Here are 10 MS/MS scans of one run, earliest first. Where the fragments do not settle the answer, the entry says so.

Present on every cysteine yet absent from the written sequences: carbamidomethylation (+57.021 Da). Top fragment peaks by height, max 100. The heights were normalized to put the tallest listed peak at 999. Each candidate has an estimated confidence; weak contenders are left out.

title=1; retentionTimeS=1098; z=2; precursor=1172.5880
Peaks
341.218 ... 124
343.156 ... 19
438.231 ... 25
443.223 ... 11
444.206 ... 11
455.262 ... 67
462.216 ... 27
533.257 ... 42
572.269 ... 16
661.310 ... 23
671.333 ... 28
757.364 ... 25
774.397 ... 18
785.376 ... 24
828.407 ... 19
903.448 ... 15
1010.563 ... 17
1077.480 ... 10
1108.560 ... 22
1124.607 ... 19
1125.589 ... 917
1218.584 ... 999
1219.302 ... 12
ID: no reliable match

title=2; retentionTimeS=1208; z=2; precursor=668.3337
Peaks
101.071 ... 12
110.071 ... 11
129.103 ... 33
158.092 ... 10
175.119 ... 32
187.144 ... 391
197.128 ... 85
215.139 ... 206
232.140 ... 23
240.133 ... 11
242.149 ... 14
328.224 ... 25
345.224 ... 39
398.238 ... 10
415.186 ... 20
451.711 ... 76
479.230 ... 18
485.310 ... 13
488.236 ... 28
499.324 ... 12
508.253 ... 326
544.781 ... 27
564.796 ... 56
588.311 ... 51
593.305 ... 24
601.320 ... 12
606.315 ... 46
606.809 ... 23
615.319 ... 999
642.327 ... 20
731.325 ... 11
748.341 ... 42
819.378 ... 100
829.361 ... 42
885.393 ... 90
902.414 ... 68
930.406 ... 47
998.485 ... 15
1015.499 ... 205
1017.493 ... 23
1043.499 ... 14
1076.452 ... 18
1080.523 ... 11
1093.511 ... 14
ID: unassigned

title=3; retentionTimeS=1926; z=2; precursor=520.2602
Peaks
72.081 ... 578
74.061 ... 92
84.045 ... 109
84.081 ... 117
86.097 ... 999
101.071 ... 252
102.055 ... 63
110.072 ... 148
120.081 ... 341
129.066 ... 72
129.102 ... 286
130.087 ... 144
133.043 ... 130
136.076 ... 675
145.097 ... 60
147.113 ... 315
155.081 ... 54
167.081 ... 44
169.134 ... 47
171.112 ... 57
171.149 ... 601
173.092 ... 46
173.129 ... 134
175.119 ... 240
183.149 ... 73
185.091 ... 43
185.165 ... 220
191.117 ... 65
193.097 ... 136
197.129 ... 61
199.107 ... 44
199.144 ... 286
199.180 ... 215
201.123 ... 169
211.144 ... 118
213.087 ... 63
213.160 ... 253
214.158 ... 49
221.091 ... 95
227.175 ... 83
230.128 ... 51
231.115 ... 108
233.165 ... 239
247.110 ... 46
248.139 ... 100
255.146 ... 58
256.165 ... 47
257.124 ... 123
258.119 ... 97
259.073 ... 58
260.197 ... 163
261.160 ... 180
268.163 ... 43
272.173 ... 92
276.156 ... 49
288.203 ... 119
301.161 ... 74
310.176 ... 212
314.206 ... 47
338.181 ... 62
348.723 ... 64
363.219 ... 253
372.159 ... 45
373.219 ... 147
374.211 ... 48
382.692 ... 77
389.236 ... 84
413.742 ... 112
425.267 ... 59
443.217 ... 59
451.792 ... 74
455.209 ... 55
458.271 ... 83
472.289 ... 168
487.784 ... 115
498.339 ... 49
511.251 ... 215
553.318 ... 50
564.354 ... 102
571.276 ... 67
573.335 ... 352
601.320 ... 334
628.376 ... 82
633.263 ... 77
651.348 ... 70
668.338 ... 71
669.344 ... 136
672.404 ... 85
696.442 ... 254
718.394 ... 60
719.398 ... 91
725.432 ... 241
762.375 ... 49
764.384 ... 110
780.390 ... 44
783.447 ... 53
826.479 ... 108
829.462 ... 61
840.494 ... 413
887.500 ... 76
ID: QFYPDLEK (65%)
Fragment annotation: 84.045 is E-H2O immonium | 84.081 is K-NH3 immonium | 86.097 is L/I immonium | 101.071 is a1 | 102.055 is E immonium | 120.081 is F immonium | 129.102 is y1-H2O | 130.087 is y1-NH3 | 136.076 is Y immonium | 147.113 is y1 | 248.139 is a2 | 276.156 is y2 | 301.161 is y5++ | 382.692 is y6++ | 389.236 is y3 | 511.251 is p-H2O++ | 601.320 is y5 | 633.263 is b5-H2O | 764.384 is y6

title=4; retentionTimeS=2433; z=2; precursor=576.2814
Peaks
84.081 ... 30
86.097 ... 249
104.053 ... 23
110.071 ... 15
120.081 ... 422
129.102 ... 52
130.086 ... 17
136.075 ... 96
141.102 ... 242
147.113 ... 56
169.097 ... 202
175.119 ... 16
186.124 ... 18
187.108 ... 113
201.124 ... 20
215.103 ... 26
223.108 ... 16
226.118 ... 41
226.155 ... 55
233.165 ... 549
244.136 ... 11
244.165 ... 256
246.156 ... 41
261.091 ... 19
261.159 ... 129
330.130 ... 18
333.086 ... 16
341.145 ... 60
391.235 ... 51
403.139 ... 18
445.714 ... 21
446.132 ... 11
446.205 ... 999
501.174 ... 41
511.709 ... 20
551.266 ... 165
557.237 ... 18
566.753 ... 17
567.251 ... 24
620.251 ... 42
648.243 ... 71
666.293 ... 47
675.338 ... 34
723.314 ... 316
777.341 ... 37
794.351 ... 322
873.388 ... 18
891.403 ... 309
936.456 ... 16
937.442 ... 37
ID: unassigned

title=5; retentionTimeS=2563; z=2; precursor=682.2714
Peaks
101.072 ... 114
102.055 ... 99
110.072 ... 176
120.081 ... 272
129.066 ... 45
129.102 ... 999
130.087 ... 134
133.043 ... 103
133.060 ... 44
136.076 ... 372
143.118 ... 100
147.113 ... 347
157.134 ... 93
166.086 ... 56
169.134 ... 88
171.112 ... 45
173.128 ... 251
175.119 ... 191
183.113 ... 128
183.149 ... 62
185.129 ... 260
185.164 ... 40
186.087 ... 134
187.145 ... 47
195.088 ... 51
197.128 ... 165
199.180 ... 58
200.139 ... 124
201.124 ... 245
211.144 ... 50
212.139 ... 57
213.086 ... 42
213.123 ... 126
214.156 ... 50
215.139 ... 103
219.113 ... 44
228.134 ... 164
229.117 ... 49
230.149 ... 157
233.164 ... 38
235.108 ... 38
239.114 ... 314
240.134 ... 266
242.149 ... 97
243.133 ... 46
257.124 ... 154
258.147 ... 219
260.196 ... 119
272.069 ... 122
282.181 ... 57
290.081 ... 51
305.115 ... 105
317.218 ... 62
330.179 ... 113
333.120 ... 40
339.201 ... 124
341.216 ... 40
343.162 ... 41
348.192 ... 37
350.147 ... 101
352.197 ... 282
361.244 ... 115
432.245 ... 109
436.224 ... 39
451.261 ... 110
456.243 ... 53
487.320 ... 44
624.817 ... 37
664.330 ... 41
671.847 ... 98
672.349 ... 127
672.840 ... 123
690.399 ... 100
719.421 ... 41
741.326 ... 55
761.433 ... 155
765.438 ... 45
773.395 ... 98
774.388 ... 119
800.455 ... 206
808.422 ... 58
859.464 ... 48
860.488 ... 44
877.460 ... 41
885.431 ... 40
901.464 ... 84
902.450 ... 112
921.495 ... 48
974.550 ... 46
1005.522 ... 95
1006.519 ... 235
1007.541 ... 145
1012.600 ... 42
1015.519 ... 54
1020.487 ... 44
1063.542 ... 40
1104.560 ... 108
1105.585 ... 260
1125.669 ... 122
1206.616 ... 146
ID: not identified

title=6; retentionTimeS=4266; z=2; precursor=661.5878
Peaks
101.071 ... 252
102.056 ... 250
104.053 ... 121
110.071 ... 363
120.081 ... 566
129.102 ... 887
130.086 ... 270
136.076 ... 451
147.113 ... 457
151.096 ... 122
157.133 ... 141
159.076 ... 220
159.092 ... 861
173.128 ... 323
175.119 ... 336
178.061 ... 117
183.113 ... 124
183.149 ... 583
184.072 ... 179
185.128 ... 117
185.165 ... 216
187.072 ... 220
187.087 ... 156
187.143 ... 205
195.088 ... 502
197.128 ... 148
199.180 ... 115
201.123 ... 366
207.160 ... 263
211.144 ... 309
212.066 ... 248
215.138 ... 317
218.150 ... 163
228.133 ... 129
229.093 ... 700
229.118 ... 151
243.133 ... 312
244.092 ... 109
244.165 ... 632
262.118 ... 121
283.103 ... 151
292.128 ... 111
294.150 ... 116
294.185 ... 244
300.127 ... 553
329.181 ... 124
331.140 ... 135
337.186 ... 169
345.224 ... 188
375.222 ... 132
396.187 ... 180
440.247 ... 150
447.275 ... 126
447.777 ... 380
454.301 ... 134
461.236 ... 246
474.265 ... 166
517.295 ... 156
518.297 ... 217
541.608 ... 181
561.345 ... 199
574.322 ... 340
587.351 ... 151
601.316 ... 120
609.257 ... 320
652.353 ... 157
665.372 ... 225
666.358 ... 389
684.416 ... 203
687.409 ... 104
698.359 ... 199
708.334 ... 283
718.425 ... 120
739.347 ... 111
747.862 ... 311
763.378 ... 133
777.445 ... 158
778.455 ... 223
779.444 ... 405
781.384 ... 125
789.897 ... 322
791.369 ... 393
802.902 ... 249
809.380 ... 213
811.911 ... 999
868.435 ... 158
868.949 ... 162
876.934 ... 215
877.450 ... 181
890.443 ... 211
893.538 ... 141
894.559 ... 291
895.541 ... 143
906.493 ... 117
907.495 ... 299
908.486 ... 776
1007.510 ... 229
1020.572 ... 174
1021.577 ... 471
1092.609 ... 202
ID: unknown

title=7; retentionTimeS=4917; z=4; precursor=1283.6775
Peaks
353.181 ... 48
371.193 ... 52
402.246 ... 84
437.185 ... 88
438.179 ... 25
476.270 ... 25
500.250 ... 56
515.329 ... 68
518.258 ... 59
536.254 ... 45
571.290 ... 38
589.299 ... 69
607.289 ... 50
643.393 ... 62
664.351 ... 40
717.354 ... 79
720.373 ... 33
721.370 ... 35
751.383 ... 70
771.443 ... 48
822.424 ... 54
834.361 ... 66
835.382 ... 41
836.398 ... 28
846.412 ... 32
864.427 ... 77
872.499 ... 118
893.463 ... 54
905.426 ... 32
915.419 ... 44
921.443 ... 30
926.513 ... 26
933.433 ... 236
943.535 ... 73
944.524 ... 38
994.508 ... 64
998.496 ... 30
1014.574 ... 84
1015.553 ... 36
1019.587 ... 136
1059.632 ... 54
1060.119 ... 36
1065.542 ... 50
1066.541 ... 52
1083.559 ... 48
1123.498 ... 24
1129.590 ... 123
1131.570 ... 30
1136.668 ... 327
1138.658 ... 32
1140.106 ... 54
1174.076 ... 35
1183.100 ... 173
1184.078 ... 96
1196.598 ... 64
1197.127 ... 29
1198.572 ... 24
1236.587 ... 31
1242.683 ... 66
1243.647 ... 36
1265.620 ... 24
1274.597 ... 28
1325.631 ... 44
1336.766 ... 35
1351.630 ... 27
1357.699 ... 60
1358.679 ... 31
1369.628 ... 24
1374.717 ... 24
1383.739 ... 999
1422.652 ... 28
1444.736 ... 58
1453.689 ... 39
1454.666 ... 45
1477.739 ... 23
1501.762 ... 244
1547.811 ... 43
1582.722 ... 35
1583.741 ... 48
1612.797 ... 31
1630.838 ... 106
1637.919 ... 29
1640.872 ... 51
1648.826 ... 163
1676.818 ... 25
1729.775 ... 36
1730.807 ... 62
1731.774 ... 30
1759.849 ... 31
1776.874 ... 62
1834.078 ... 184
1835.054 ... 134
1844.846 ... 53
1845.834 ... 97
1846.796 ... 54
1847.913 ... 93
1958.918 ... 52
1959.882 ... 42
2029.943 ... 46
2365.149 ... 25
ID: no reliable match

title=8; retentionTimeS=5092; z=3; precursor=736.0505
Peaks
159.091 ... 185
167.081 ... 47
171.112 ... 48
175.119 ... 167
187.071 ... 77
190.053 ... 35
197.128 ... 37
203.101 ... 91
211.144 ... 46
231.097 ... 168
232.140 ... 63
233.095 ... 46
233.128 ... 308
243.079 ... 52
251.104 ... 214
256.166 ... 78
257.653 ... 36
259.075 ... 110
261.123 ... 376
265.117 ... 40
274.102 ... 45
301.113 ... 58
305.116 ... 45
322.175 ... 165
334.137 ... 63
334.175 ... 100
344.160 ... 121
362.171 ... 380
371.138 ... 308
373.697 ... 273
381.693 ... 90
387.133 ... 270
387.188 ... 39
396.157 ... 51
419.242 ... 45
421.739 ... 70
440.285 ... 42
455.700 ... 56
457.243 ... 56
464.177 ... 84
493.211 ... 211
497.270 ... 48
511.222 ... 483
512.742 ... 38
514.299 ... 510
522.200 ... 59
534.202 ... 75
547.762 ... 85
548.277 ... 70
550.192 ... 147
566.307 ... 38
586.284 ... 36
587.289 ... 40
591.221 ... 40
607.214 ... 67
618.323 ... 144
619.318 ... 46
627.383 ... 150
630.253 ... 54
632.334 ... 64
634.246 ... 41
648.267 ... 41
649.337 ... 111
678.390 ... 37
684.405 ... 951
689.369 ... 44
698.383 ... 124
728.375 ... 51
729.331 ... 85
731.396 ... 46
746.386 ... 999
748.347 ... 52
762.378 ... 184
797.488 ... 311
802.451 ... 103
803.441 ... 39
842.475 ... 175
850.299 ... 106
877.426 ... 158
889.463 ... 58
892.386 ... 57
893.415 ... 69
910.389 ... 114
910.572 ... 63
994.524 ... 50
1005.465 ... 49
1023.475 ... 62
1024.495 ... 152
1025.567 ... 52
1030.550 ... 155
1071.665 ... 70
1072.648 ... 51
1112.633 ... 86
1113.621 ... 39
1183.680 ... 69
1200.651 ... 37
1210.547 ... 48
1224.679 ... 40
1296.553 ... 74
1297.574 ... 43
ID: TEMGTGAVYLASDLLGLPLER (99%)
Modified residues: none | Explained intensity: 26% | Source protein: N-acetyl-D-glucosamine kinase (PSYICH_LOCUS15009, A0A9P0D5T0)
Fragment annotation: 175.119 is y1 | 203.101 is a2 | 231.097 is b2 | 257.653 is y4++ | 274.102 is int ASD | 334.175 is int AVY | 387.188 is int LASD | 497.270 is y4-NH3 | 514.299 is y4 | 627.383 is y5 | 630.253 is b7-H2O | 648.267 is b7 | 684.405 is y6 | 797.488 is y7 | 892.386 is b9-H2O | 910.389 is b9 | 910.572 is y8 | 1005.465 is b10-H2O | 1023.475 is b10 | 1112.633 is y10
Likely interfering peptide: AALLAVEILNGISTPIEITNR, 3+, precursor 736.76. Ions: 256.166 is b3 | 440.285 is b5 | 632.334 is y5 | 842.475 is y7 | 1030.550 is y9 | 1200.651 is y11

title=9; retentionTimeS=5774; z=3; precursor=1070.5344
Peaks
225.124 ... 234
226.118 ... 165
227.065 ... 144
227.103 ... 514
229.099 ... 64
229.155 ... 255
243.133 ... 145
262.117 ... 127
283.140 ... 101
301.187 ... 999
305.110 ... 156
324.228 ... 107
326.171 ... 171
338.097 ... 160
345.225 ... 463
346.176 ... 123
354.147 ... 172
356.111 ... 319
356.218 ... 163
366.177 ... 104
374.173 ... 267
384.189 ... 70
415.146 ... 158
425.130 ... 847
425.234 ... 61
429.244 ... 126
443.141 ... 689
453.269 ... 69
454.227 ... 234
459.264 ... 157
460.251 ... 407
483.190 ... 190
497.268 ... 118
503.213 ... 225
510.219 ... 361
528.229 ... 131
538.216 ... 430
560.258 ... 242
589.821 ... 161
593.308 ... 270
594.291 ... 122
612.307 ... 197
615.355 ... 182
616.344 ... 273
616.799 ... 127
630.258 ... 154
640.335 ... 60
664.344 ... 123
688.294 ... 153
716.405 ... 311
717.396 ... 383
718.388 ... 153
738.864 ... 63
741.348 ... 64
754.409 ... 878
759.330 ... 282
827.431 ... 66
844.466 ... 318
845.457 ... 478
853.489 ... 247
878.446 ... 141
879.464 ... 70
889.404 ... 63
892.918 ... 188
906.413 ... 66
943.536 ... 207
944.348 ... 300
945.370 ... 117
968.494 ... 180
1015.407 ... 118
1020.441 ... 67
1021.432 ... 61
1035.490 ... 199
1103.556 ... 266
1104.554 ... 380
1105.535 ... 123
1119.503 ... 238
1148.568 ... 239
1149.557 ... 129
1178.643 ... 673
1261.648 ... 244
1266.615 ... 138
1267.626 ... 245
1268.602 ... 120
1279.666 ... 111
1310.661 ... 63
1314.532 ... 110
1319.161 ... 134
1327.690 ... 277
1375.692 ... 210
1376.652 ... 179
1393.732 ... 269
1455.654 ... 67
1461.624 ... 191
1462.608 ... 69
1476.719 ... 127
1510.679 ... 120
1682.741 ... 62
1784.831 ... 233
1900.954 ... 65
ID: (-17.03)-QDESIPQGTIDFFELINTPIDVPDLQPGK (90%)
Modified residues: cyclisation to pyroglutamate on the N-terminus | Explained intensity: 37% | Source protein: Uncharacterized protein (PSYICH_LOCUS9438, A0A9P0GGM8)
Fragment annotation: 227.065 is b2 | 283.140 is int PQG | 301.187 is y3 | 326.171 is int PID | 338.097 is b3-H2O | 356.111 is b3 | 356.218 is int ELI | 384.189 is int PQGT | 415.146 is a4 | 425.130 is b4-H2O | 429.244 is y4 | 443.141 is b4 | 454.227 is int PDLQ | 497.268 is int PQGTI | 538.216 is b5-H2O | 589.821 is y11++ | 640.335 is y6-NH3 | 754.409 is y7 | 853.489 is y8 | 968.494 is y9 | 1178.643 is y11 | 1279.666 is y12 | 1319.161 is y24-NH3++ | 1327.690 is y24++ | 1375.692 is y25-NH3++ | 1393.732 is y13

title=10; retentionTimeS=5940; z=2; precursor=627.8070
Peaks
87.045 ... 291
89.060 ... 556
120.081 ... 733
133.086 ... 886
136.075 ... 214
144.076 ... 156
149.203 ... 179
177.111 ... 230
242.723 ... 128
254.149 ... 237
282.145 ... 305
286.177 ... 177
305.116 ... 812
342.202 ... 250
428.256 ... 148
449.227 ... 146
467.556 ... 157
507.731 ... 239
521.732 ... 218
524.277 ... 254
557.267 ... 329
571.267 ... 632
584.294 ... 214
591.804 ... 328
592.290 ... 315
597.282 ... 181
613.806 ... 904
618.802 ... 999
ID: none found

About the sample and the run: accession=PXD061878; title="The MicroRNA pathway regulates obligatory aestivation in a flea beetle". The sample comes from Psylliodes chrysocephalus. The sample: material: whole body, adult females (pool of 4). Protease used: trypsin. Instrument used: Q Exactive. Fragmentation used: HCD.